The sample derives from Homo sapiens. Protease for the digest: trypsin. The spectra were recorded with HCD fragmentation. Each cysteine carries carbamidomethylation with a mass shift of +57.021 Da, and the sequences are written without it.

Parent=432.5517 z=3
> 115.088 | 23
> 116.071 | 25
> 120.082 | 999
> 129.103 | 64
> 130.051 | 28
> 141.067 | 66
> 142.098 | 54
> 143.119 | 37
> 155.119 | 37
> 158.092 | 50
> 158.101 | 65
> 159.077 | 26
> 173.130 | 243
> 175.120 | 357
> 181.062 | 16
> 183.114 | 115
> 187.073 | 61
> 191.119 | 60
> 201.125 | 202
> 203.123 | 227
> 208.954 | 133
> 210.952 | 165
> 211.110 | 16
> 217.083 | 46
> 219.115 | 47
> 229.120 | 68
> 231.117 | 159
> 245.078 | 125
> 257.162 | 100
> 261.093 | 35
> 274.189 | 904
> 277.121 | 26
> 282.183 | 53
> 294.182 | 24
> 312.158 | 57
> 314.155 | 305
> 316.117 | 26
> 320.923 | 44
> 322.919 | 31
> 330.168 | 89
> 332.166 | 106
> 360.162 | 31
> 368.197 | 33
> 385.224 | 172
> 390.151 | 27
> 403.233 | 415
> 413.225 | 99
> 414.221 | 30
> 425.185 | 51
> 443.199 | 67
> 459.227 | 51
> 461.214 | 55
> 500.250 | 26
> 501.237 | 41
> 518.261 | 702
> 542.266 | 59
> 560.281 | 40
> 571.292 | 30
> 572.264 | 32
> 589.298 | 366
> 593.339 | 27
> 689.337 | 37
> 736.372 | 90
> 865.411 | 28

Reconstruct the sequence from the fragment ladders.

The 3+ precursor ion, m/z 432.5517, has neutral mass 1294.633 Da.

y series read C-terminus first; origin at water plus a proton (19.018):
y1 175.120: +156.102 = R
y2 274.189: +99.069 = V
y3 403.233: +129.044 = E
y4 518.261: +115.028 = D
y5 589.298: +71.037 = A
y6 736.372: +147.074 = F
y7 865.411: +129.039 = E
Remainder from the last y ion to MH+: 430.23 = a gap of unknown composition

The b series is read from the N-terminus and starts from a proton (1.007):
b2 231.117: +230.110 = perhaps E + T, or M + V (order unknown)
b3 332.166: +101.049 = T
b5 560.281: +228.115 = perhaps D + L/I, or E + V (order unknown)

Across the two ladders, b 332.166 to the complement of y 865.411: 99.07 = V

That gives <gap 230.110>TVEFADEVR; these steps do not settle the rest.

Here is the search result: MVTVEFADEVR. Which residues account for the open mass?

MV accounts for the 230.110 gap (calc. 230.109).
Its calculated mass is 1294.623 Da, and the precursor gives 1294.633.

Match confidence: 99%
Assigned peaks:
175.120 y1
274.189 y2
403.233 y3
518.261 y4
589.298 y5
736.372 y6
865.411 y7
231.117 b2
332.166 b3
560.281 b5
158.092 y1-NH3
257.162 y2-NH3
385.224 y3-H2O
500.250 y4-H2O
501.237 y4-NH3
571.292 y5-H2O
314.155 b3-H2O
413.225 b4-H2O
542.266 b5-H2O
689.337 b6-H2O
203.123 a2
159.077 int(AD-CO)
173.130 int(VT-CO)
183.114 int(VT-H2O)
187.073 int(AD)
191.119 int(FA-CO)
201.125 int(VT)
211.110 int(VE-H2O)
217.083 int(DE-CO)
219.115 int(FA)
229.120 int(VE)
245.078 int(DE)
277.121 int(EF)
312.158 int(TVE-H2O)
316.117 int(ADE)
330.168 int(TVE)
120.082 imm F